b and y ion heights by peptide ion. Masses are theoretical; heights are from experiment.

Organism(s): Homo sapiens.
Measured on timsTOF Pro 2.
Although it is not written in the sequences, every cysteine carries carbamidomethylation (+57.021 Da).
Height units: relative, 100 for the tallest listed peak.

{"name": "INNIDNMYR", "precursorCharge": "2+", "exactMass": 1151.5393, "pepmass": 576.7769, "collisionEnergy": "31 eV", "ms2": [[228.13,16.9,"b2"],[338.18,26.0,"y2"],[342.18,81.8,"b3"],[455.26,13.0,"b4"],[469.22,45.5,"y3"],[570.29,24.0,"b5"],[583.27,67.5,"y4"],[698.29,100.0,"y5"],[811.38,23.4,"y6"],[925.42,50.6,"y7"],[1039.46,29.2,"y8"]]}

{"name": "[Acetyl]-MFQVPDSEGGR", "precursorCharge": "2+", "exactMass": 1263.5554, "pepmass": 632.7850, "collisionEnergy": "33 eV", "ms2": [[289.16,2.4,"y3"],[321.13,15.0,"b2"],[418.20,5.5,"y4"],[449.19,14.0,"b3"],[505.24,14.1,"y5"],[548.25,8.5,"b4"],[620.26,6.1,"y6"],[717.32,100.0,"y7"],[816.38,11.1,"y8"],[944.44,6.7,"y9"]]}

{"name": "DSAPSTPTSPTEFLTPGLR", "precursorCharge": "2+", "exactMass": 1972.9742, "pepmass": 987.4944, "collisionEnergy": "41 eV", "ms2": [[371.16,100.0,"b4"],[442.28,28.9,"y4"],[458.19,95.6,"b5"],[543.32,62.2,"y5"],[559.24,100.0,"b6"],[656.41,75.5,"y6"],[757.34,93.3,"b8"],[844.37,57.8,"b9"],[932.52,24.4,"y8"]]}

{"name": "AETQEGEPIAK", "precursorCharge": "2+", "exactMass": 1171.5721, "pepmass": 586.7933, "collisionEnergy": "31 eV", "ms2": [[201.09,84.8,"b2"],[302.13,69.6,"b3"],[331.23,58.3,"y3"],[428.29,82.3,"y4"],[430.19,62.0,"b4"],[557.33,49.4,"y5"],[559.24,53.2,"b5"],[614.35,68.4,"y6"],[743.39,100.0,"y7"],[745.30,55.7,"b7"],[871.45,31.6,"y8"],[955.44,45.6,"b9"],[972.50,70.9,"y9"]]}

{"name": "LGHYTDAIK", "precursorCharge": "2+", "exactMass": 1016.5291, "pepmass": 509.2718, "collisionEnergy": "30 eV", "ms2": [[260.20,74.5,"y2"],[308.17,30.9,"b3"],[331.23,46.8,"y3"],[446.26,26.6,"y4"],[471.24,58.5,"b4"],[547.31,78.7,"y5"],[572.28,68.1,"b5"],[687.31,41.5,"b6"],[710.37,100.0,"y6"],[758.35,90.4,"b7"],[847.43,45.8,"y7"],[871.43,42.6,"b8"],[904.45,61.7,"y8"]]}

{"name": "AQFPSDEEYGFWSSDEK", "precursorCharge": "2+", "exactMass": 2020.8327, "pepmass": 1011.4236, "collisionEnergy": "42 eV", "ms2": [[200.10,22.2,"b2"],[276.16,51.1,"y2"],[347.17,22.2,"b3"],[391.18,57.8,"y3"],[444.22,100.0,"b4"],[478.21,91.1,"y4"],[565.25,55.6,"y5"],[646.28,22.2,"b6"],[751.33,55.6,"y6"],[775.33,86.7,"b7"],[898.39,53.3,"y7"],[904.37,66.7,"b8"],[955.42,68.9,"y8"],[1118.48,24.4,"y9"],[1376.56,88.9,"y11"]]}

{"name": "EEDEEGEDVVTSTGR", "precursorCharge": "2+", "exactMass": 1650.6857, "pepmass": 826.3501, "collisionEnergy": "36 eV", "ms2": [[259.09,53.9,"b2"],[333.19,38.5,"y3"],[374.12,57.1,"b3"],[420.22,61.5,"y4"],[503.16,100.0,"b4"],[521.27,58.3,"y5"],[620.34,65.9,"y6"],[632.20,30.8,"b5"],[719.40,56.1,"y7"],[818.27,39.6,"b7"],[834.43,57.1,"y8"],[933.30,12.1,"b8"],[963.47,26.4,"y9"],[1020.50,58.3,"y10"],[1032.36,24.2,"b9"],[1131.43,27.5,"b10"],[1149.54,51.7,"y11"],[1232.48,39.6,"b11"],[1278.58,47.2,"y12"]]}

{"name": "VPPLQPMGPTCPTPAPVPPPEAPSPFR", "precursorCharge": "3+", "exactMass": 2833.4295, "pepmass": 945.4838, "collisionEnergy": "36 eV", "ms2": [[450.73,12.0,"y8++"],[499.26,8.6,"y9++"],[535.32,11.0,"b5"],[547.79,100.0,"y10++"],[603.32,4.4,"y5"],[632.38,5.1,"b6"],[645.85,17.3,"y12++"],[674.36,2.3,"y6"],[681.36,8.4,"y13++"],[729.89,12.9,"y14++"],[780.41,11.8,"y15++"],[803.40,2.5,"y7"],[828.94,10.5,"y16++"],[900.46,2.3,"y8"],[997.51,9.1,"y9"],[1008.01,5.9,"y19++"],[1018.54,4.6,"b10"],[1094.56,17.1,"y10"],[1178.57,7.6,"b11"],[1290.68,4.2,"y12"],[1376.67,4.6,"b13"]]}

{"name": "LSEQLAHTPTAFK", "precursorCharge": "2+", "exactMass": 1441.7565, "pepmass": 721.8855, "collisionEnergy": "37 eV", "ms2": [[294.18,16.8,"y2"],[365.22,27.0,"y3"],[458.22,29.9,"b4"],[466.27,7.3,"y4"],[563.32,100.0,"y5"],[571.31,70.8,"b5"],[642.35,30.7,"b6"],[664.37,59.1,"y6"],[779.40,38.0,"b7"],[801.43,43.8,"y7"],[872.46,16.8,"y8"],[880.45,7.3,"b8"],[985.55,14.6,"y9"],[1329.68,8.8,"y12"]]}

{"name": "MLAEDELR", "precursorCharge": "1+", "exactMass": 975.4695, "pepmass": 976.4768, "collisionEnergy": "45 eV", "ms2": [[288.20,78.1,"y2"],[316.17,46.6,"b3"],[417.25,52.1,"y3"],[532.27,13.7,"y4"],[560.24,60.3,"b5"],[661.32,100.0,"y5"],[689.28,34.3,"b6"],[732.35,13.7,"y6"],[845.44,31.5,"y7"]]}

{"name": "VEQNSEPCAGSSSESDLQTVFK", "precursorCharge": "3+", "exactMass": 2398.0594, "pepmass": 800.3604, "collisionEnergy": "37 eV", "ms2": [[229.12,70.7,"b2"],[294.18,96.5,"y2"],[357.18,58.6,"b3"],[368.22,41.4,"y6++"],[471.22,17.2,"b4"],[494.30,37.9,"y4"],[558.25,62.1,"b5"],[620.81,100.0,"y11++"],[687.29,70.7,"b6"],[728.35,98.3,"y14++"],[735.44,84.5,"y6"],[784.35,70.7,"b7"],[850.47,67.2,"y7"],[856.89,81.1,"y16++"],[921.41,53.5,"y17++"],[937.50,44.8,"y8"],[1015.41,39.6,"b9"],[1066.54,19.0,"y9"],[1085.98,17.2,"y20++"],[1153.57,24.1,"y10"]]}

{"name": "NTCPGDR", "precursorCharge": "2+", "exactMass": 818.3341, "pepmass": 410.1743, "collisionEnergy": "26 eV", "ms2": [[290.15,11.4,"y2"],[347.17,8.2,"y3"],[376.13,31.6,"b3"],[444.22,100.0,"y4"],[604.25,18.4,"y5"],[705.30,7.0,"y6"]]}